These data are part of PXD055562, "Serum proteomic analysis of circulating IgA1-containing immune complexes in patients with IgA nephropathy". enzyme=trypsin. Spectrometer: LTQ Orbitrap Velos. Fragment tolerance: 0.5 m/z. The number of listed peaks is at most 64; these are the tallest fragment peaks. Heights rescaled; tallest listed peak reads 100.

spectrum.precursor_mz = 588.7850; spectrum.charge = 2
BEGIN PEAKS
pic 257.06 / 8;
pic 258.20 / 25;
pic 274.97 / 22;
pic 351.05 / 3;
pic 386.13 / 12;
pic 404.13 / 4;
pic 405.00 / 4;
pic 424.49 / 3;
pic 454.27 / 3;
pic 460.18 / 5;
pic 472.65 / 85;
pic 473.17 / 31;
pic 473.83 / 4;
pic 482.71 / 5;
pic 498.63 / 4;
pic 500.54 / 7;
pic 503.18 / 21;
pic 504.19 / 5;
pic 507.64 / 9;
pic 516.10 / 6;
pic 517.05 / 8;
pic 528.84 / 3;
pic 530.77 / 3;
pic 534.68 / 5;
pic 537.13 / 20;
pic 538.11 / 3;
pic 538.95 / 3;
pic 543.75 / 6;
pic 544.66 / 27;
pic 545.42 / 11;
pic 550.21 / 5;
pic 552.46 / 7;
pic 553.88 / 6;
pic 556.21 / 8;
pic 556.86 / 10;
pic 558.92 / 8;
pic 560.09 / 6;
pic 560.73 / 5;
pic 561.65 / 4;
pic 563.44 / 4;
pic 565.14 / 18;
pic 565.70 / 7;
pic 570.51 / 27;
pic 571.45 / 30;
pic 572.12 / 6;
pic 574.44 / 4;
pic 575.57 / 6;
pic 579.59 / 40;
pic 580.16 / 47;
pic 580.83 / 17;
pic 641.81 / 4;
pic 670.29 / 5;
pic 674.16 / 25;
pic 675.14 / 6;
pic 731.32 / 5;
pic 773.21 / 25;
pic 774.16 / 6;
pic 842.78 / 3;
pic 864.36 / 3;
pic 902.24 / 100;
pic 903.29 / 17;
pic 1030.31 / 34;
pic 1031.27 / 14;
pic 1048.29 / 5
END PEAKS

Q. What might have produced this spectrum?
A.
1. CEGRVEVEQK (confidence 99%)

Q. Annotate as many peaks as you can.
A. 274.97 is y2, 404.13 is y3, 503.18 is y4, 731.32 is y6, 472.65 is y8^2+, 537.13 is y9^2+, 674.16 is b6, 773.21 is b7, 902.24 is b8, 1030.31 is b9, 257.06 is y2-18, 386.13 is y3-18, 579.59 is precursor-18^2+, 504.19 is y4 M+1, 675.14 is b6 M+1, 774.16 is b7 M+1, 903.29 is b8 M+1, 1031.27 is b9 M+1

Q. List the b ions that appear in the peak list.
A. b6, b7, b8 and b9.

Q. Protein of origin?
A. CD5 antigen-like (CD5L, O43866), residues 33 to 42.

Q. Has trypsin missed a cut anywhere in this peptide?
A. The count is 1, after R4.